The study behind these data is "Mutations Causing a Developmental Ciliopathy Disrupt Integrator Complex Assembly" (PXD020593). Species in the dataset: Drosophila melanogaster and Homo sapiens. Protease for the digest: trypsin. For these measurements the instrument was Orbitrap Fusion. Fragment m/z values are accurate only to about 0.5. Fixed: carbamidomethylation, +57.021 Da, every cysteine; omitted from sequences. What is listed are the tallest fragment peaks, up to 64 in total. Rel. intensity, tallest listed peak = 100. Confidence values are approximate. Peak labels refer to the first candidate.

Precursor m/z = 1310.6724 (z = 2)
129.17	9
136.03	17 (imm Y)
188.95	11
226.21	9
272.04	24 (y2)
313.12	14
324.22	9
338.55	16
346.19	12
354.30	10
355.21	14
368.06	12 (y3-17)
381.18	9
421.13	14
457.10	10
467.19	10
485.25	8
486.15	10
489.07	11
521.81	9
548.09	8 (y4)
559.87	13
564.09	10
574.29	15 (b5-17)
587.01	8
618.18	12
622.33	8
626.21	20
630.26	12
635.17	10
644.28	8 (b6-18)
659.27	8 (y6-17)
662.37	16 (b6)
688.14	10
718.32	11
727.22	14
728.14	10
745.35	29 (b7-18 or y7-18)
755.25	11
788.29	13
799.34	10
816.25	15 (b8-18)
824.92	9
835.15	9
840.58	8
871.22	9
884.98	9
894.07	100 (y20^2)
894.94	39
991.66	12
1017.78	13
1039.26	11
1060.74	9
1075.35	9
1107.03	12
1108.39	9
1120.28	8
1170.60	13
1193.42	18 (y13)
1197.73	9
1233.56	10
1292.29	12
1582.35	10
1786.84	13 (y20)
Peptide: QLYSVATAPPGTAVAAASGGSSGAYIPR
Estimated confidence: fairly confident
Formula: C115H182N32O38
Calculated monoisotopic mass: 2619.3293 Da
Mass error: +0.4 ppm
Matched intensity: 33%
Bond coverage: 5 of 27
Neutral mass: 2619.330 Da